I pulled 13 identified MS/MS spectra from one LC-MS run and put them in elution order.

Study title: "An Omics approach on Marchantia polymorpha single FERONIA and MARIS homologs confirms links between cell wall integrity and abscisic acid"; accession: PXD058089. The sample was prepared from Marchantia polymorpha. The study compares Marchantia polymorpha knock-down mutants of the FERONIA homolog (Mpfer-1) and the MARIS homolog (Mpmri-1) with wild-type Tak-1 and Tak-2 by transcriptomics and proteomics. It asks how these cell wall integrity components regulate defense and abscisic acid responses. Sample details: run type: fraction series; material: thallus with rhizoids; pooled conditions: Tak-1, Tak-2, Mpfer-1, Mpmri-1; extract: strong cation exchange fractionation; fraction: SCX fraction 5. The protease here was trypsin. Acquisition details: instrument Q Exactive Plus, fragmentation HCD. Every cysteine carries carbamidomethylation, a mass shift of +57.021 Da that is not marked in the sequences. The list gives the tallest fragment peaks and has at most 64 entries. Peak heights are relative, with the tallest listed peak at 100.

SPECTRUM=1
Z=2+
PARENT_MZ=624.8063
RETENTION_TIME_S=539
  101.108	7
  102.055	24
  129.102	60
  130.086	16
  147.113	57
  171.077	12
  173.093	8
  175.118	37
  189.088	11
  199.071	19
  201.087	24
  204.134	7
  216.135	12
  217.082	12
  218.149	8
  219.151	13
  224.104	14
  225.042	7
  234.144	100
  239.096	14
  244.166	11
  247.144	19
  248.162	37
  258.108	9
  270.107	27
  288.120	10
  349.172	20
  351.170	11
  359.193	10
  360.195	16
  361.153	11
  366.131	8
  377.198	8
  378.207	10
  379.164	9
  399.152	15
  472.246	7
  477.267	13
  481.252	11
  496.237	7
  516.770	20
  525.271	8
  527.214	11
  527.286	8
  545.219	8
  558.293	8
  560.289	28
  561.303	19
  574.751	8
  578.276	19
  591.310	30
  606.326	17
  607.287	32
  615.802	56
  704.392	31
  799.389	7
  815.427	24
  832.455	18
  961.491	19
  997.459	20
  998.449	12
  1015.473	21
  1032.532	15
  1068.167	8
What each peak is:
y1 +K	147.113
y2 +S	234.144
y3 +D	349.172
y4 +K	477.267
y5 +N	591.310
y6 +L	704.392
y7 +Q	832.455
y8 +E	961.491
y8++	481.252
y9 +A	1032.532
y9++	516.770
y10++ +S	560.289
b2 +ES	217.082
b3 +A	288.120
b5 +EQ	545.219
b9	1015.473
y1-H2O	129.102
y1-NH3	130.086
y2-H2O	216.135
y7-NH3	815.427
y8-H2O++	472.246
b2-H2O	199.071
b3-H2O	270.107
b4-H2O	399.152
b5-H2O	527.214
b9-H2O	997.459
b9-NH3	998.449
a1	102.055
a2	189.088
parent-H2O++	615.802
internal-AE-CO	173.093
internal-AE	201.087
internal-EQ	258.108
immonium K	101.108
Top candidate: ESAEQLNKDSK - 99%
Elemental formula: C50H85N15O22 | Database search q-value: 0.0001

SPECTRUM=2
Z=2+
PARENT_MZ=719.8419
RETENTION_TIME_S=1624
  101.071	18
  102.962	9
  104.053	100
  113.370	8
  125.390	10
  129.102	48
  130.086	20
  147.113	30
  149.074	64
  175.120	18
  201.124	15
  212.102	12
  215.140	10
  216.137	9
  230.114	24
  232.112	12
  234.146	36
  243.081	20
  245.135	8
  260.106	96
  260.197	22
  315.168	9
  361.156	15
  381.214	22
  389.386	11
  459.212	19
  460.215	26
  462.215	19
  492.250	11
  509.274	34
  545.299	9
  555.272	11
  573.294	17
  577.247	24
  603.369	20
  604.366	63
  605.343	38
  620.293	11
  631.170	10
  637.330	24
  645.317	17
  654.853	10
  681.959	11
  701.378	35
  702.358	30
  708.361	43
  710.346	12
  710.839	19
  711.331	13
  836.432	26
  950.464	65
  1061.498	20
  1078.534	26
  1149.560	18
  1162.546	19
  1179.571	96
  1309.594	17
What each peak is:
y1 +K	147.113
y2 +S	234.146
y3 +F	381.214
y4 +Q	509.274
y5 +Q	637.330
y6 +A	708.361
y7 +Q	836.432
y8 +N	950.464
y9 +Q	1078.534
y10 +T	1179.571
b2 +MQ	260.106
b3 +T	361.156
y1-H2O	129.102
y1-NH3	130.086
y2-H2O	216.137
y4-NH3	492.250
y5-NH3	620.293
y9-NH3	1061.498
y10-NH3	1162.546
y11-H2O++	645.317
b2-NH3	243.081
a2	232.112
parent-H2O++	710.839
parent-NH3++	711.331
internal-QT-H2O	212.102
internal-QT	230.114
immonium Q	101.071
immonium M	104.053
Top candidate: MQTQNQAQQFSK - 99%
Elemental formula: C59H95N19O21S | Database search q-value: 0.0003

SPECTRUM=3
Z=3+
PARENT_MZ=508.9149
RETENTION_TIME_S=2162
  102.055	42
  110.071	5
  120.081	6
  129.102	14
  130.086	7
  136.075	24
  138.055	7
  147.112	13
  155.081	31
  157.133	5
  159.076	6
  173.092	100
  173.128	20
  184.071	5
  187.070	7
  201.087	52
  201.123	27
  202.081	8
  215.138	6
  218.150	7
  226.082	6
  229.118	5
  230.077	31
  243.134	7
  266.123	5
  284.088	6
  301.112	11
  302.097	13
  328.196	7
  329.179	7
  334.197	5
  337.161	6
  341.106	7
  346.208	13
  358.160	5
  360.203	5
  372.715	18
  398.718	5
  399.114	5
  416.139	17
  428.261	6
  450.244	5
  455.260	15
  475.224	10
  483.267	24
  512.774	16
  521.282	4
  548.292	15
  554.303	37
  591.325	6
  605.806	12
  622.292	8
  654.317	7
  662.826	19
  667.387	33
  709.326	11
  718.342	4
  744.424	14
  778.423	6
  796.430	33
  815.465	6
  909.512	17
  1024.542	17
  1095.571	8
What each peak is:
y1 +K	147.112
y2 +A	218.150
y3 +Q	346.208
y4 +H	483.267
y5 +A	554.303
y6 +I	667.387
y6++	334.197
y7 +E	796.430
y7++	398.718
y8 +L	909.512
y8++	455.260
y9 +D	1024.542
y9++	512.774
y10 +A	1095.571
y10++	548.292
y11++ +D	605.806
y12++ +N	662.826
b2 +AE	201.087
y1-H2O	129.102
y1-NH3	130.086
y2-NH3	201.123
y3-H2O	328.196
y3-NH3	329.179
y7-H2O	778.423
y12-NH3++	654.317
y13-H2O++	718.342
a2	173.092
internal-DA-CO	159.076
internal-DA	187.070
internal-ND-CO	202.081
internal-LE-CO	215.138
internal-DL	229.118
internal-ND	230.077
internal-LE	243.134
internal-HQ	266.123
internal-NDA	301.112
internal-DAD	302.097
internal-AHQ	337.161
internal-DLE	358.160
internal-NDAD	416.139
internal-IAHQ	450.244
immonium E	102.055
immonium H	110.071
Top candidate: AENDADLEIAHQAK - 99%
Elemental formula: C63H101N19O25 | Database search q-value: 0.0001

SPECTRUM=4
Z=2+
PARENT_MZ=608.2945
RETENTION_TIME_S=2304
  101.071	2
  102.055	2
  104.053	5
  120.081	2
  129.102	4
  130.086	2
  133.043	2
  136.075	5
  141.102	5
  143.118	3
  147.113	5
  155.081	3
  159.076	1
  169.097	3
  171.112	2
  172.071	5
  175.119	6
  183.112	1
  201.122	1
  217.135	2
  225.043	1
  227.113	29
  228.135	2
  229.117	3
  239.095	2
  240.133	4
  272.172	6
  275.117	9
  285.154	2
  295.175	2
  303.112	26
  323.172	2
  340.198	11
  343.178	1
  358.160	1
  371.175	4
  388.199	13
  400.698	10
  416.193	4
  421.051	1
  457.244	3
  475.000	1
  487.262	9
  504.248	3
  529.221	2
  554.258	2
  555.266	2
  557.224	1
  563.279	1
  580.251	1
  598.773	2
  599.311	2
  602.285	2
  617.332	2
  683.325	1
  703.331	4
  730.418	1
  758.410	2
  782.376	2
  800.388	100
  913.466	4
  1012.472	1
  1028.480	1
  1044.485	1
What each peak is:
y1 +R	175.119
y2 +P	272.172
y4 +SQ	487.262
y5 +D	602.285
y6 +T	703.331
y7 +P	800.388
y7++	400.698
y8 +I	913.466
y8++	457.244
b3 +GGG	172.071
b4 +M	303.112
b5 +I	416.193
y7-H2O	782.376
a4	275.117
a5	388.199
internal-PTDSQ	529.221
immonium Q	101.071
immonium M	104.053
Top candidate: GGGMIPTDSQPR - 99%
Elemental formula: C49H82N16O18S | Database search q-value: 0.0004

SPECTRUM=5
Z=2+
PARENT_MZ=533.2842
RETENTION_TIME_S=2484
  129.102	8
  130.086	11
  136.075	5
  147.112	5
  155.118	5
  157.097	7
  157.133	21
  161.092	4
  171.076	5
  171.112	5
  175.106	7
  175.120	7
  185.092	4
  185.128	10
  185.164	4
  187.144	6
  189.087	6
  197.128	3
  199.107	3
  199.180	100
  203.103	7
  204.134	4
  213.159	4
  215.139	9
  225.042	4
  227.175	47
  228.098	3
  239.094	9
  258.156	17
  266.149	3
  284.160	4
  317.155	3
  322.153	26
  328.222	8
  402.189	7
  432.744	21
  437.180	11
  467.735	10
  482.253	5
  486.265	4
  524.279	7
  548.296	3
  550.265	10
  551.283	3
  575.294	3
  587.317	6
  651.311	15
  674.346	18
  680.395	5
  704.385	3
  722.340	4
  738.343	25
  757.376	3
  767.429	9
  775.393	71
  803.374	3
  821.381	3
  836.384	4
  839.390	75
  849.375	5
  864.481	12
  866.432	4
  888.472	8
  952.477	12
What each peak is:
y1 +R	175.120
y2 +M(+15.99)	322.153
y3 +D	437.180
y4 +I	550.265
y5 +T	651.311
y6 +S	738.343
y7 +T	839.390
y8 +L	952.477
b2 +IL	227.175
b3 +T	328.222
y2-CH4SO	258.156
y4-CH4SO	486.265
y5-CH4SO	587.317
y5-H2O++	317.155
y6-CH4SO	674.346
y7-CH4SO	775.393
y7-H2O	821.381
y8-CH4SO	888.472
y8-H2O++	467.735
a2	199.180
parent-H2O++	524.279
internal-TS-CO	161.092
internal-TS-H2O	171.076
internal-LT-CO	187.144
internal-TS	189.087
internal-LT-H2O	197.128
internal-LT	215.139
Top candidate: ILTSTIDM(+15.99)R - 99%
Elemental formula: C44H80N12O16S | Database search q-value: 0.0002

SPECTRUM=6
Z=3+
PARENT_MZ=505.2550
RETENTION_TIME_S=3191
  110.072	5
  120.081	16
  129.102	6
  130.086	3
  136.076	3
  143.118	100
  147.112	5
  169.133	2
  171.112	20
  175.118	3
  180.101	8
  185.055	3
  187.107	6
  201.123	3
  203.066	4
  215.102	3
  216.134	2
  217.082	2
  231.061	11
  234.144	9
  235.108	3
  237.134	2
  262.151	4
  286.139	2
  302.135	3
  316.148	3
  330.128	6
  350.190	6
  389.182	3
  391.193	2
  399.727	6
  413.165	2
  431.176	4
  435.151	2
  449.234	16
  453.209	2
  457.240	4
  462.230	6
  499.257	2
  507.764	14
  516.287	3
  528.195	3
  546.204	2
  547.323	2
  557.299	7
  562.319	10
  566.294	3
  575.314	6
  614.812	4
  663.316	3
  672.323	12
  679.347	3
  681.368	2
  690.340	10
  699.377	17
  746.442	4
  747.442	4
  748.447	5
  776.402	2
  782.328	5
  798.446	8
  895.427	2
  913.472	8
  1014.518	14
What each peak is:
y1 +K	147.112
y2 +S	234.144
y4 +SQ	449.234
y5 +I	562.319
y6 +H	699.377
y6++	350.190
y7 +V	798.446
y7++	399.727
y8 +D	913.472
y8++	457.240
y9 +T	1014.518
y9++	507.764
y10++ +V	557.299
y11++ +D	614.812
y12++ +D	672.323
b2 +GI	171.112
b3 +D	286.139
y1-H2O	129.102
y1-NH3	130.086
y2-H2O	216.134
y6-H2O	681.368
y12-H2O++	663.316
a2	143.118
internal-DV-CO	187.107
internal-VT	201.123
internal-DD-CO	203.066
internal-DV	215.102
internal-TD	217.082
internal-DD	231.061
internal-VH	237.134
internal-DVT	316.148
internal-DDV	330.128
internal-DDVT	431.176
internal-TDVH	453.209
immonium H	110.072
Top candidate: GIDDVTDVHISQSK - 99%
Elemental formula: C63H104N18O25 | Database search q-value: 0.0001

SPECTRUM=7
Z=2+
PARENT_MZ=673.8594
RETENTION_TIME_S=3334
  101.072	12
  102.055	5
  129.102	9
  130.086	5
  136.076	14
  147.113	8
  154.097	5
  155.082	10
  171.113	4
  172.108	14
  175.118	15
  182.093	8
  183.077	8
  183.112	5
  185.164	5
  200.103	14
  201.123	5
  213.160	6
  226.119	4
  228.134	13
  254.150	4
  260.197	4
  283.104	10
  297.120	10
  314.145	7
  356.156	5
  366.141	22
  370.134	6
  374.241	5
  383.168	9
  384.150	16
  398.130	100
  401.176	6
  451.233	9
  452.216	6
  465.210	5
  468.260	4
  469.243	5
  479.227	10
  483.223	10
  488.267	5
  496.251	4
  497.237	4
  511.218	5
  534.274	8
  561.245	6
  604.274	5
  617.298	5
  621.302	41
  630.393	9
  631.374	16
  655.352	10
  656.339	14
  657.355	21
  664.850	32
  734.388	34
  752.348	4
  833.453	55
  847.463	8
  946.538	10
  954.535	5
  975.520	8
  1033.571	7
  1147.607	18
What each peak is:
y1 +K	147.113
y2 +L	260.197
y3 +N	374.241
y4 +C	534.274
y5 +S	621.302
y6 +I	734.388
y7 +V	833.453
y8 +I	946.538
y9 +S	1033.571
y10 +N	1147.607
b2 +QA	200.103
b3 +N	314.145
b4 +S	401.176
y1-H2O	129.102
y1-NH3	130.086
y5-NH3	604.274
b2-H2O	182.093
b2-NH3	183.077
b3-NH3	297.120
b4-H2O	383.168
b4-NH3	384.150
b5-H2O	496.251
b5-NH3	497.237
a1	101.072
a2	172.108
parent-H2O++	664.850
internal-SI-H2O	183.112
internal-IV-CO	185.164
internal-SI	201.123
internal-IV	213.160
internal-NL	228.134
Top candidate: QANSIVISCNLK - 99%
Elemental formula: C56H99N17O19S | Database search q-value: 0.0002

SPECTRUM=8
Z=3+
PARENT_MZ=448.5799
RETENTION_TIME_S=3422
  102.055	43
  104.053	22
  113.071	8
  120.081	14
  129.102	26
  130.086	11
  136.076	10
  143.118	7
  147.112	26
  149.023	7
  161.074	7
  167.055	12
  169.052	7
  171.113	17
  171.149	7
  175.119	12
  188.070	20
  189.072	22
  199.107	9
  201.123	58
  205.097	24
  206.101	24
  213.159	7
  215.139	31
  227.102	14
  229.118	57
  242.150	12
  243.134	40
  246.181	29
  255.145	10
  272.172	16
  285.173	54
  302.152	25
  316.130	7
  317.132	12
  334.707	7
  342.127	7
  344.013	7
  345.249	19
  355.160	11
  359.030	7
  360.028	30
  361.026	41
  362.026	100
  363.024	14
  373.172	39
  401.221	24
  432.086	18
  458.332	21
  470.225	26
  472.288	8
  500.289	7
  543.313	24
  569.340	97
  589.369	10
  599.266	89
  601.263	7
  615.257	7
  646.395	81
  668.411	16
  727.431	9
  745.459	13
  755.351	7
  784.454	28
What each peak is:
y1 +K	147.112
y2 +V	246.181
y3 +V	345.249
y4 +L	458.332
y5 +M	589.369
y6 +G	646.395
y7 +V	745.459
b3 +KED	373.172
b4 +P	470.225
b5 +E	599.266
b7 +VG	755.351
y1-H2O	129.102
y1-NH3	130.086
b3-H2O	355.160
b4-NH3++	227.102
internal-GML	302.152
internal-EDP	342.127
internal-VGML	401.221
immonium E	102.055
immonium M	104.053
Top candidate: KEDPEVGMLVVK - 99%
Elemental formula: C59H102N14O19S | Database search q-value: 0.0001
Looks chimeric with: LGALPEGLK/2 at m/z 449.27, with b2 171.113, b3 242.150, y5 543.313, y7 727.431, y8 784.454

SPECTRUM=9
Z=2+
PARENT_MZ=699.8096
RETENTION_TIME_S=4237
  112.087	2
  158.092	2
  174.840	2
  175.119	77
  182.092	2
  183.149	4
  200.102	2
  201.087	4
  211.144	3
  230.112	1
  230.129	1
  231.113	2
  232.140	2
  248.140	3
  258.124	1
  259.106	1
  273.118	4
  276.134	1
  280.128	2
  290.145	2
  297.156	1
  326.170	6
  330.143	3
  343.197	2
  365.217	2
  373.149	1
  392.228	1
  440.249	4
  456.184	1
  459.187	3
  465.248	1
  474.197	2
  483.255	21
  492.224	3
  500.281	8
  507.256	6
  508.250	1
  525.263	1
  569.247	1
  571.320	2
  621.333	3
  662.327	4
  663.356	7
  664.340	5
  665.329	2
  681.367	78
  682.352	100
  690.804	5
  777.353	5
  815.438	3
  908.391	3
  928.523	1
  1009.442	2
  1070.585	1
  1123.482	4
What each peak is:
y1 +R	175.119
y2 +G	232.140
y4 +ME	492.224
y6 +GI	662.327
y7 +D	777.353
y8 +M	908.391
y9 +T	1009.442
y10 +N	1123.482
b2 +QF	276.134
y1-NH3	158.092
b2-H2O	258.124
b2-NH3	259.106
b3-NH3	373.149
b4-NH3	474.197
a2	248.140
parent-H2O++	690.804
immonium R-NH3	112.087
Top candidate: QFNTMDGIMEGR - 99%
Elemental formula: C57H91N17O20S2 | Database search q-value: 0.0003

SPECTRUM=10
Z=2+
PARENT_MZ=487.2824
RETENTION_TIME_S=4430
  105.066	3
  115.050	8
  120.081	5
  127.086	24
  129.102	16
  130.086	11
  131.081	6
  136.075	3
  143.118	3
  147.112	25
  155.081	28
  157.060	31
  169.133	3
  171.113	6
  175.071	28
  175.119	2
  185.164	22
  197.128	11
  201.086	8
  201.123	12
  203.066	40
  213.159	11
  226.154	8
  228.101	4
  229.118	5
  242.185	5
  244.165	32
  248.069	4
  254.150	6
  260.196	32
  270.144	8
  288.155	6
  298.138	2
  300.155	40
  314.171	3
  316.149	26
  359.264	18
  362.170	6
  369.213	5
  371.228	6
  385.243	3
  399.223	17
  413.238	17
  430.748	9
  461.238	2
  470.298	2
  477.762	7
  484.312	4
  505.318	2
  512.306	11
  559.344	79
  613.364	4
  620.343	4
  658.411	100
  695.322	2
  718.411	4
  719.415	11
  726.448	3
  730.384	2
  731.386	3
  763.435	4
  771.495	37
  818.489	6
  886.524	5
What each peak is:
y1 +K	147.112
y2 +L	260.196
y3 +V	359.264
y5 +AE	559.344
y6 +V	658.411
y7 +I	771.495
y8 +D	886.524
b2 +SD	203.066
b3 +I	316.149
y1-H2O	129.102
y1-NH3	130.086
y2-H2O	242.185
y4-H2O	470.298
b3-H2O	298.138
a2	175.071
a3	288.155
internal-VA-CO	143.118
internal-VA	171.113
internal-IV-CO	185.164
internal-AE	201.086
internal-DI-CO	201.123
internal-IV	213.159
internal-DI	229.118
internal-VAE	300.155
internal-DIVA	399.223
internal-IVAE	413.238
Top candidate: SDIVAEVLK - 99%
Elemental formula: C43H76N10O15 | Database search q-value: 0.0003

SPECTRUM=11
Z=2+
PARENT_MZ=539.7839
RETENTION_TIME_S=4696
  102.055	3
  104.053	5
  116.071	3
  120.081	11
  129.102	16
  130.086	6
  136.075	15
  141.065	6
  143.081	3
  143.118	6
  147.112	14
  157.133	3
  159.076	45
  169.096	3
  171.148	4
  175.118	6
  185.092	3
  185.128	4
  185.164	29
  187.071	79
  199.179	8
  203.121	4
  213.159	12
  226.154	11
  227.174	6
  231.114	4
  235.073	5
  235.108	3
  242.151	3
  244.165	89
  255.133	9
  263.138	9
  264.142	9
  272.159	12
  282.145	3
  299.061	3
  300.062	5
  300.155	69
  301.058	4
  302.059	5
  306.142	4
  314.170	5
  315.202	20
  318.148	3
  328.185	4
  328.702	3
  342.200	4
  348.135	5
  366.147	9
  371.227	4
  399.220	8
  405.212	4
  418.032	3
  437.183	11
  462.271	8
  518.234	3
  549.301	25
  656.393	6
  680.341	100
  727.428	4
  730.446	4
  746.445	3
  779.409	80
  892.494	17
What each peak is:
y1 +K	147.112
y2 +P	244.165
y3 +A	315.202
y4 +F	462.271
y5 +S	549.301
y6 +M	680.341
y7 +V	779.409
y8 +L	892.494
b2 +DA	187.071
b3 +L	300.155
b4 +V	399.220
y1-H2O	129.102
y1-NH3	130.086
y2-H2O	226.154
b3-H2O	282.145
a2	159.076
a3	272.159
a4	371.227
internal-AL-CO	157.133
internal-AP	169.096
internal-AL	185.128
internal-LV-CO	185.164
internal-VM-CO	203.121
internal-LV	213.159
internal-VM	231.114
internal-SF	235.108
internal-SFA	306.142
internal-VMS	318.148
internal-MSF-H2O	348.135
internal-MSF	366.147
internal-MSFA	437.183
immonium M	104.053
immonium F	120.081
Top candidate: DALVMSFAPK - 99%
Elemental formula: C49H79N11O14S | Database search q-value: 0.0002

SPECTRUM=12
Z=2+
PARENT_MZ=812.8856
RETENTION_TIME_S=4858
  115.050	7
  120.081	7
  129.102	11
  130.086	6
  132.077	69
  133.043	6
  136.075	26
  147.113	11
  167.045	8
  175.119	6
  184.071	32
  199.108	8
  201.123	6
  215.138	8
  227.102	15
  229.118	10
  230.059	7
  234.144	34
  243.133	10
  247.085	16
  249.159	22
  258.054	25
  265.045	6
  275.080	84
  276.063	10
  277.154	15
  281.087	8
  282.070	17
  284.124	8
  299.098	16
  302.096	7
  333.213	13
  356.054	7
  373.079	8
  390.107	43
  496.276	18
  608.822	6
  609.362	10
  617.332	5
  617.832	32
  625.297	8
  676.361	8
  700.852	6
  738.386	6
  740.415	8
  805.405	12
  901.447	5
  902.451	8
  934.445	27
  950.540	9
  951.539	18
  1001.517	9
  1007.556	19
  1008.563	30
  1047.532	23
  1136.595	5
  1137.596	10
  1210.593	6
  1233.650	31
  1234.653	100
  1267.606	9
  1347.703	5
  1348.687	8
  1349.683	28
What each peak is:
y1 +R	175.119
y6	676.361
y7 +E	805.405
y8 +E	934.445
y9 +I	1047.532
y10 +Y	1210.593
y11 +G	1267.606
b2 +LD	229.118
a2	201.123
immonium Y	136.075
Top candidate: LDEGYIEEAETSLR - 90%
Elemental formula: C69H109N17O28 | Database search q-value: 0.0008

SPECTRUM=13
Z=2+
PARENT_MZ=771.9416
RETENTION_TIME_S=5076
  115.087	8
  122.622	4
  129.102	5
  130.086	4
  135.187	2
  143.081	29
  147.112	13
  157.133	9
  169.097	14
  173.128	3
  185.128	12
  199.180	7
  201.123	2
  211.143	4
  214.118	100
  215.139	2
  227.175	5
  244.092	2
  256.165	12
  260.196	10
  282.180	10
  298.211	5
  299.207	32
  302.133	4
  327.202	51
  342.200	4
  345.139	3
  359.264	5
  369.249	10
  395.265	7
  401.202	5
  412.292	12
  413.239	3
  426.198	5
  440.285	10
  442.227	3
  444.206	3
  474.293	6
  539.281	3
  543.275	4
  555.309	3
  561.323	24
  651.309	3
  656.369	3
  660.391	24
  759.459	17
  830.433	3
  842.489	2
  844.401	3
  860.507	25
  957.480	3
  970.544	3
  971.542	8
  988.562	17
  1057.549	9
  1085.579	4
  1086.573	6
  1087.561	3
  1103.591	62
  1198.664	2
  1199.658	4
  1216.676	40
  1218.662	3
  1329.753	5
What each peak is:
y1 +K	147.112
y2 +I	260.196
y3 +V	359.264
y4 +D	474.293
y5 +S	561.323
y6 +V	660.391
y7 +V	759.459
y8 +T	860.507
y9 +Q	988.562
y10 +D	1103.591
y11 +L	1216.676
y12 +L	1329.753
b2 +AA	143.081
b3 +A	214.118
b4 +L	327.202
b5 +L	440.285
b6 +D	555.309
y1-H2O	129.102
y1-NH3	130.086
y8-H2O	842.489
y9-NH3	971.542
y10-H2O	1085.579
y10-NH3	1086.573
y11-H2O	1198.664
y11-NH3	1199.658
a2	115.087
a4	299.207
a5	412.292
internal-AL-CO	157.133
internal-TV-CO	173.128
internal-AL	185.128
internal-LL-CO	199.180
internal-TV	201.123
internal-LL	227.175
internal-DQ	244.092
internal-AAL	256.165
internal-ALL	298.211
internal-VSD	302.133
internal-LLD	342.200
internal-DQT	345.139
internal-AALL	369.249
internal-VVSD	401.202
internal-ALLD	413.239
internal-DQTV	444.206
Top candidate: AAALLDQTVVSDVIK - 99%
Elemental formula: C68H119N17O23 | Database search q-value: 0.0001